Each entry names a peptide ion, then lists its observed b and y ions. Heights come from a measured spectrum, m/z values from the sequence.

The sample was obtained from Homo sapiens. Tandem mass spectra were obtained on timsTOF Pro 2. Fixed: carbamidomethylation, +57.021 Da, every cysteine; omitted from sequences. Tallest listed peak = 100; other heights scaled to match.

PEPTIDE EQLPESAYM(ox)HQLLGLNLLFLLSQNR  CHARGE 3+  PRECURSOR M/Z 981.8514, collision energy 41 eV
371.1925(100.0) b3
417.2205(93.8) y3
877.4890(92.5) y7
730.4206(90.6) y6
617.3365(84.4) y5
609.3537(65.0) y10^2+
597.2878(60.6) b5
258.1085(58.1) b2
1174.1332(56.2) y20^2+
1287.1809(52.5) y22^2+
1103.6571(51.3) y9
1107.5668(48.8) b19^2+
977.4906(47.5) b17^2+
863.9271(46.9) b15^2+
807.3851(43.1) b14^2+
990.5731(43.1) y8
1034.0326(42.5) b18^2+
504.2525(41.9) y4
755.3570(38.1) b7
1013.5670(38.1) y17^2+
1164.1089(36.9) b20^2+
1343.7229(36.9) y23^2+
1130.6172(35.0) y19^2+
1387.8057(30.6) y12
722.3323(26.9) b12^2+
1330.7842(18.8) y11
1556.7413(17.5) b13
1217.7001(7.5) y10
778.8743(5.6) b13^2+

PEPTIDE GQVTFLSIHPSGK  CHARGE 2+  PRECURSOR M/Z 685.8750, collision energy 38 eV
985.5466(100.0) y9
533.2719(91.7) b5
525.2780(86.5) y5
388.2191(75.1) y4
1086.5942(72.6) y10
725.3940(57.0) y7
386.2034(49.2) b4
291.1663(47.1) y3
983.5309(46.6) b9
204.1343(42.5) y2
1185.6626(42.0) y11
838.4781(41.5) y8
638.3621(39.9) y6
285.1557(35.2) b3
733.3879(27.0) b7
1224.6372(23.3) b12
1080.5836(21.8) b10
1167.6157(21.2) b11
646.3559(10.4) b6

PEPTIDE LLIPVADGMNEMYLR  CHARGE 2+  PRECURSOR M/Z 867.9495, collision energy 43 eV
1199.5183(100.0) y10
1128.4812(91.4) y9
825.3923(78.8) y6
1013.4543(73.0) y8
1395.6395(63.2) y12
711.3494(55.8) y5
227.1754(51.7) b2
582.3068(51.2) y4
340.2595(50.0) b3
288.2030(46.6) y2
451.2664(42.5) y3
437.3122(38.5) b4
536.3807(35.1) b5
1298.5868(32.2) y11
722.4447(29.3) b7
607.4178(23.0) b6
1447.6960(23.0) b13
1508.7236(11.5) y13